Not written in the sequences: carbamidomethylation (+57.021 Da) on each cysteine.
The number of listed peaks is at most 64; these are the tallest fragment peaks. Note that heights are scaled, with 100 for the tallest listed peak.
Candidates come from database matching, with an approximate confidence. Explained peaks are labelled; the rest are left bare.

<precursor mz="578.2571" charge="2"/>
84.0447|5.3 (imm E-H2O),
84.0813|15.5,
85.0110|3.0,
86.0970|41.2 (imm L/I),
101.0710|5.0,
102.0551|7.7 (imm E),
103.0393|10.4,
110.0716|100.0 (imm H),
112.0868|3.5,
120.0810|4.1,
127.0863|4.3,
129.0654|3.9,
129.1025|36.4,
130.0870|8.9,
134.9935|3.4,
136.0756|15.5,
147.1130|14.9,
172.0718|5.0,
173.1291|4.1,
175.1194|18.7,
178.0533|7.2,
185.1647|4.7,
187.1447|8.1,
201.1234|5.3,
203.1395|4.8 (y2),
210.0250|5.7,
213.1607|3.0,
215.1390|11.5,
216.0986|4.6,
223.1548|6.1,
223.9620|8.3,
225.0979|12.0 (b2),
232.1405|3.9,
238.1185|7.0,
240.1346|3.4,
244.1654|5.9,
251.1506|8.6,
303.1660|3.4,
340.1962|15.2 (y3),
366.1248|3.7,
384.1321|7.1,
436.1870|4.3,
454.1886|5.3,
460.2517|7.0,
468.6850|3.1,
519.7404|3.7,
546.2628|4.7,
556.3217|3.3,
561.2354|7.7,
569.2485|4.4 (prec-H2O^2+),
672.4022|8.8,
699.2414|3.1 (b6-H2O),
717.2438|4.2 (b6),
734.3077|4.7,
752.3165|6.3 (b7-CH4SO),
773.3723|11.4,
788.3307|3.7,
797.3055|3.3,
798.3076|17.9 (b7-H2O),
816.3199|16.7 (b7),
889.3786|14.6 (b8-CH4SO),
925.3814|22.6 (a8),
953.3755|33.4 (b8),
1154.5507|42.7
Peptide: HSEEM(ox)SVHIA (unlikely, 30%)
Precursor neutral mass: 1154.500 Da

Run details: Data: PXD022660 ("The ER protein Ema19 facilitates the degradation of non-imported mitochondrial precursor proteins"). Species in the dataset: Chlamydomonas reinhardtii and Saccharomyces cerevisiae. Protein cleavage by trypsin. Spectra from Q Exactive HF. Note that fragments of known charge are reported as if singly charged.